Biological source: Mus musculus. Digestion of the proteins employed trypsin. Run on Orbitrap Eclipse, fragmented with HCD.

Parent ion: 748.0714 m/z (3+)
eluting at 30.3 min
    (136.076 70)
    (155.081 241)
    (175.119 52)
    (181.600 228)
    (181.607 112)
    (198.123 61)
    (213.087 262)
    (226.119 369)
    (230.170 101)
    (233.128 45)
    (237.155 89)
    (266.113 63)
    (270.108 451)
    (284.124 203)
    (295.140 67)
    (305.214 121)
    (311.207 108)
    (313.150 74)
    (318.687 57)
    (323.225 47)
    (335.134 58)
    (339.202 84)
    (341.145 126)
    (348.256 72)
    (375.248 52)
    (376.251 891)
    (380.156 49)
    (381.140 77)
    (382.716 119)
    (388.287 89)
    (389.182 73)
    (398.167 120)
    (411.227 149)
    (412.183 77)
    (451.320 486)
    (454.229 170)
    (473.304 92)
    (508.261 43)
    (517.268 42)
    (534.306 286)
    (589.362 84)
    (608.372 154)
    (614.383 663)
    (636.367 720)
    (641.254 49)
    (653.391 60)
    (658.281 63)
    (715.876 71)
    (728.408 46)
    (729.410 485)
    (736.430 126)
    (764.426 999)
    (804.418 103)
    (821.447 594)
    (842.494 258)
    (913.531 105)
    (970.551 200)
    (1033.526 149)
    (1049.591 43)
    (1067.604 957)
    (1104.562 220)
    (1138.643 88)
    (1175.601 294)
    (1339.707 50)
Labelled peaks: y1 +K[+304.2071] at 451.320, y2 +Y at 614.383, y3 +D at 729.410, y4 +L at 842.494, y5 +A at 913.531, y6 +G at 970.551, y7 +P at 1067.604, y7^2 at 534.306, y8 +A at 1138.643, b1 +[+304.2071]-A at 376.251, b2 +P at 473.304, b3 +Y at 636.367, b4 +Q at 764.426, b5 +G at 821.447, b7 +PD at 1033.526, b8 +A at 1104.562, b9 +A at 1175.601, y7-18 at 1049.591, b5-17 at 804.418, a1 at 348.256, a3 at 608.372, a4 at 736.430, internal-GP at 155.081, internal-PD at 213.087, internal-APG at 226.119, internal-GPD at 270.108, internal-PDA at 284.124, internal-PGAL at 339.202, internal-GPDA at 341.145, internal-PYQ at 389.182, internal-QGPD at 398.167, internal-PGALD at 454.229, internal-PYQGPD at 658.281, imm. Y at 136.076, tag ion at 305.214
Rank 1: [+304.2071]-APYQGPDAAPGALDYK[+304.2071] (0.99)
Modifications: a TMTpro tag on the N-terminus and a TMTpro tag on K16
Chemical formula: C90[13C]14H158N20[15N]4O30
Calculated mass: 2241.1927 Da
Bonds covered: 14 of 15
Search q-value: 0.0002
Neutral mass: 2241.192 Da
Specificity: one end was not made by the enzyme
Order not shown by the fragments: P6-D7